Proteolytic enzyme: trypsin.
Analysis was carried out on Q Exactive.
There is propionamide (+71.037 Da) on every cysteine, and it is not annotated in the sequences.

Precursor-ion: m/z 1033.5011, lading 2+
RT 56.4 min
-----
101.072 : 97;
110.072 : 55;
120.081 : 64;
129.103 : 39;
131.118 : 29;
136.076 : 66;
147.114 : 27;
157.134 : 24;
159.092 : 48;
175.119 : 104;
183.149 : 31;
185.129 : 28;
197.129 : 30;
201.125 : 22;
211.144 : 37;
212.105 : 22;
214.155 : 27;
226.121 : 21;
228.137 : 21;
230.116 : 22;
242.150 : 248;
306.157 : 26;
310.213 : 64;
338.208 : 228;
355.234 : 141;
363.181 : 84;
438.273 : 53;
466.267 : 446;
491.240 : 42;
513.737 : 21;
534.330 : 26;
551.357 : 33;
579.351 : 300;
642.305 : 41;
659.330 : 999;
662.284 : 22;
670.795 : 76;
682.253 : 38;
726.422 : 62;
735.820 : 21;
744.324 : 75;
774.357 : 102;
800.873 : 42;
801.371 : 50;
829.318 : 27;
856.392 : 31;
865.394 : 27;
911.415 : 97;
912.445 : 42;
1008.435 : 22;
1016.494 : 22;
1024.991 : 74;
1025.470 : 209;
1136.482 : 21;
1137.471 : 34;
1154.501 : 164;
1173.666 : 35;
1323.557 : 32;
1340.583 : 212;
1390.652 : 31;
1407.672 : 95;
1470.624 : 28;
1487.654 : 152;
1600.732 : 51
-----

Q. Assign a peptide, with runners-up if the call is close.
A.
1. [-17.0265]-QLLQLFWENHDPAQGMR (probable, 90%)
2. [-17.0265]-QLLQIFWENHDPAQGMR (outside chance, 5%)
These differ only by I and L, which have the same mass.

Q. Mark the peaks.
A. y6+ 659.330, b4+ 466.267, b5+ 579.351, LQ internal 242.150, b3+ 338.208, y11+ 1340.583, y10+ 1154.501, y12+ 1487.654, LLQ internal 355.234, y1+ 175.119, y7+ 774.357, y8+ 911.415, immonium Q 101.072, b11+ 1407.672, y3+ 363.181, y11++ 670.795, y12++ 744.324, p-NH3++ 1024.991, a3+ 310.213, immonium F 120.081, b6+ 726.422, immonium H 110.072, a4+ 438.273, y13+ 1600.732, y13++ M+1 801.371, immonium W 159.092, y15-H2O++ 912.445, y4+ 491.240, y13++ 800.873, y6-NH3+ 642.305, y10-NH3+ 1137.471, a5+ 551.357, y11-NH3+ 1323.557, b11-NH3+ 1390.652, y14-NH3++ 856.392, a2+ 197.129, y12-NH3+ 1470.624, LQ-CO internal 214.155, y2+ 306.157, y11-NH3++ 662.284, y9-NH3+ 1008.435, y12-NH3++ 735.820, y10-H2O+ 1136.482

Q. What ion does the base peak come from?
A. The ion y6+ accounts for m/z 659.330: the last 6 residues (PAQGMR), charge 1+.

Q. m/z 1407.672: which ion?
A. Ion b11+ is the peak at m/z 1407.672: the first 11 residues (QLLQLFWENHD), charge 1+.